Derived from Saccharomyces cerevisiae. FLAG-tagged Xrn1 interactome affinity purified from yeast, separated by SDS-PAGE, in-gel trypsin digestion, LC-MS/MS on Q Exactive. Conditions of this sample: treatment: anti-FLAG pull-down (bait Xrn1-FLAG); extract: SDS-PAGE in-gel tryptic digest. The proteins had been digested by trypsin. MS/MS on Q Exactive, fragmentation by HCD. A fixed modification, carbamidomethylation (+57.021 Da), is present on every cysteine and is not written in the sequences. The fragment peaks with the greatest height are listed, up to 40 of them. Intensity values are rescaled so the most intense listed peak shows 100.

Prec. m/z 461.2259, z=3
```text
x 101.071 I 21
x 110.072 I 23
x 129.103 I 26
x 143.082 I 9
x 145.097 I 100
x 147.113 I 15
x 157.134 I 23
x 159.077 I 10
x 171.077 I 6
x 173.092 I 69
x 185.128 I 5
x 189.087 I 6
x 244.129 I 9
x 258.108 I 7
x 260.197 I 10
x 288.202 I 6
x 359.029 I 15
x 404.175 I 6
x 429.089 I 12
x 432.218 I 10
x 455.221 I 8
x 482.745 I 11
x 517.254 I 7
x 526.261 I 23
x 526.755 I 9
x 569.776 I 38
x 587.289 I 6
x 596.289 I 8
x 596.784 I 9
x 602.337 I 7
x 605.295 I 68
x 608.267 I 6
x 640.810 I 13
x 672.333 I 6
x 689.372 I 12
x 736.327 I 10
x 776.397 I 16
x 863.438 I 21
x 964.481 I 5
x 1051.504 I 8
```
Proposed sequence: TAASSTSSSNANRK
Match confidence: 0.99
Modifications: none | Chemical formula: C52H92N20O24 | Monoisotopic mass: 1380.6593 Da | Mass error: -2.5 ppm | Matched intensity: 75% | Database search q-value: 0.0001 | Protein: RNA-binding protein SRO9 (SRO9, P25567) | Residues: 114-127 | Protein's organism: Saccharomyces cerevisiae
Peak labels:
y1-H2O 129.103
int. AA 143.082
a2 145.097
y1 147.113
int. AS 159.077
int. ST-H2O 171.077
b2 173.092
int. ST 189.087
b3 244.129
y8^2 432.218
parent-H2O^3 455.221
y9^2 482.745
y10-H2O^2 517.254
y10^2 526.261
y11^2 569.776
y12-H2O^2 596.289
y12-NH3^2 596.784
y5 602.337
y12^2 605.295
y13^2 640.810
y6 689.372
y7 776.397
y8 863.438
y9 964.481
y10 1051.504